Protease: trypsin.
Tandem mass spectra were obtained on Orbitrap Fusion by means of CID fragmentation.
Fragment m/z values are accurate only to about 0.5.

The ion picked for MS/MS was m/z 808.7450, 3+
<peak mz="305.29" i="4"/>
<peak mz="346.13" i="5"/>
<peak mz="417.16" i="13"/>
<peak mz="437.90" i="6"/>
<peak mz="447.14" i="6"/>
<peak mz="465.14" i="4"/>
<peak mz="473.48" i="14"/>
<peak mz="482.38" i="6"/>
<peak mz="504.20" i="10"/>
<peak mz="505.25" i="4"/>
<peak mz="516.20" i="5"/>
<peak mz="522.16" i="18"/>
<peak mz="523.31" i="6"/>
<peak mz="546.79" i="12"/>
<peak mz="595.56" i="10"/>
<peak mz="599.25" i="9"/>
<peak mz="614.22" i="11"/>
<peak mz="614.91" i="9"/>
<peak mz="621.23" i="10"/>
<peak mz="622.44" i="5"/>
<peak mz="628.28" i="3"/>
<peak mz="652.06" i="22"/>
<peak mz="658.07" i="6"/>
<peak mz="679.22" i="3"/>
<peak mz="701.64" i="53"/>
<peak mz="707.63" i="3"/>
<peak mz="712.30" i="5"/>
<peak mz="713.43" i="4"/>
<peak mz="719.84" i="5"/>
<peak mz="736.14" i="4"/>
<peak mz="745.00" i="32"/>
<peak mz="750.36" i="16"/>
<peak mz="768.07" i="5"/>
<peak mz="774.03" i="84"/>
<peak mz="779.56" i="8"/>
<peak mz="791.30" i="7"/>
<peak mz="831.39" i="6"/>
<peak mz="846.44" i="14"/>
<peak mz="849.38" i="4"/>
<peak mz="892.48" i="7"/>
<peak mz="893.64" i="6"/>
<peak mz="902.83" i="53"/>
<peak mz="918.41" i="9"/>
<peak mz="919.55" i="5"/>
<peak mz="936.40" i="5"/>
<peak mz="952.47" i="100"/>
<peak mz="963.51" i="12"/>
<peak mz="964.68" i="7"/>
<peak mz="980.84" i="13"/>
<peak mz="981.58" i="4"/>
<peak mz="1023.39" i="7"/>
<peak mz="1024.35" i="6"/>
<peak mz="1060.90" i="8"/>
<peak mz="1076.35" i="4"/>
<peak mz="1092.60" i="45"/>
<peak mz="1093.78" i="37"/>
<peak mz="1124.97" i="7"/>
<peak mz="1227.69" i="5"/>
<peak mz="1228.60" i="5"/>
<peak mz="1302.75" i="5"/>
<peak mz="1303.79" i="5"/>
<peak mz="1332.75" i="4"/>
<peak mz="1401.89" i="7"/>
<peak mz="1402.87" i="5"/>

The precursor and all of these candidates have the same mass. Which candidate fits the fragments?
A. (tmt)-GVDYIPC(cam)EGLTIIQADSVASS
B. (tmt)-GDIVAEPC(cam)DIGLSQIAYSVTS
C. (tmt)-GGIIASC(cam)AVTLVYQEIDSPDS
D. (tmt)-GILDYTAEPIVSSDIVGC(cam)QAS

The peptide is (tmt)-GILDYTAEPIVSSDIVGC(cam)QAS (D). Ion matches (b and y): 0 for A, 1 for B, 0 for C and 15 for D.

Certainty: confident, 99%
Fragment ions:
305.29 y3
465.14 y4
522.16 y5
621.23 y6
849.38 y8
936.40 y9
1023.39 y10
1332.75 y13
628.28 b4
791.30 b5
892.48 b6
963.51 b7
1092.60 b8
546.79 b8^2+
595.56 b9^2+
1302.75 b10
652.06 b10^2+
1401.89 b11
701.64 b11^2+
745.00 b12^2+
846.44 b14^2+
902.83 b15^2+
952.47 b16^2+
980.84 b17^2+
447.14 y4-H2O
504.20 y5-H2O
831.39 y8-H2O
918.41 y9-H2O
779.56 b13-H2O^2+
505.25 y5-H2O iso1
523.31 y5 iso1
919.55 y9-H2O iso1
964.68 b7 iso1
1024.35 y10 iso1
1093.78 b8 iso1
1303.79 b10 iso1
1402.87 b11 iso1